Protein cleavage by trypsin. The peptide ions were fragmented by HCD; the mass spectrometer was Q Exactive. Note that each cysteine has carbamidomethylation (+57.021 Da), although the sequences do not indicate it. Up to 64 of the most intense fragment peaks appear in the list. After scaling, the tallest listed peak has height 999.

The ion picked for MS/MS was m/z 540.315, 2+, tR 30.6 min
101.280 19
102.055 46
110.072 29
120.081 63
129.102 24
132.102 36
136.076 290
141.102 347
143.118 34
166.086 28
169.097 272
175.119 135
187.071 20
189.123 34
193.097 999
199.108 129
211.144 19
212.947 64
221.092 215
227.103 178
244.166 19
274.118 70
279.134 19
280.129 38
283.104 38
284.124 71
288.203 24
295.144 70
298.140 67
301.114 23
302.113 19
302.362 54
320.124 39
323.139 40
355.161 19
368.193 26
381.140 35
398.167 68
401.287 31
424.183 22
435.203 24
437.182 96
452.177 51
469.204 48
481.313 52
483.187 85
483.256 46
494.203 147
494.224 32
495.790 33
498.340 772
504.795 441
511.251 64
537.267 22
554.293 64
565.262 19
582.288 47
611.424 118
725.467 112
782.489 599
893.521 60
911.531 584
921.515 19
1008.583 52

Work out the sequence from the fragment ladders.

Neutral precursor mass: 1078.615 Da, from m/z 540.315 at charge 2+.

Series: y; read from: C-terminus; start: water plus a proton (19.018):
y1 175.119: +156.101 = R
y2 288.203: +113.084 = L/I
y3 401.287: +113.084 = L/I
y4 498.340: +97.053 = P
y5 611.424: +113.084 = L/I
y6 725.467: +114.043 = N
y7 782.489: +57.022 = G
y8 911.531: +129.042 = E
y9 1008.583: +97.052 = P
Gap between the last y ion and the whole peptide (MH+): 71.04 = A

b ladder, read from the N-terminal end, beginning with a proton (1.007):
b2 169.097: +168.090 = a gap that may be A + P (this step gives no order)
b3 298.140: +129.043 = E
b4 355.161: +57.021 = G
b5 469.204: +114.043 = N
b6 582.288: +113.084 = L/I

The peptide in the match is APEGNIPLLR, at 1078.613 Da by calculation. Telling L from I takes more than these masses.

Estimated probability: 99%
Peak labels:
ion	m/z
Imm-E	102.055
a2	141.102
b2	169.097
y1	175.119
internal-EG	187.071
internal-PE-CO	199.108
internal-IP	211.144
internal-PE	227.103
b3-H2O	280.129
internal-EGN-H2O	283.104
internal-PEG	284.124
y2	288.203
b3	298.140
internal-EGN	301.114
b4	355.161
internal-PEGN	398.167
y3	401.287
b5-NH3	452.177
b5	469.204
y4-NH3	481.313
y9-H2O^2	495.790
y4	498.340
y9^2	504.795
internal-PEGNI	511.251
a6	554.293
b6-NH3	565.262
b6	582.288
y5	611.424
y6	725.467
y7	782.489
y8-H2O	893.521
y8	911.531
y9	1008.583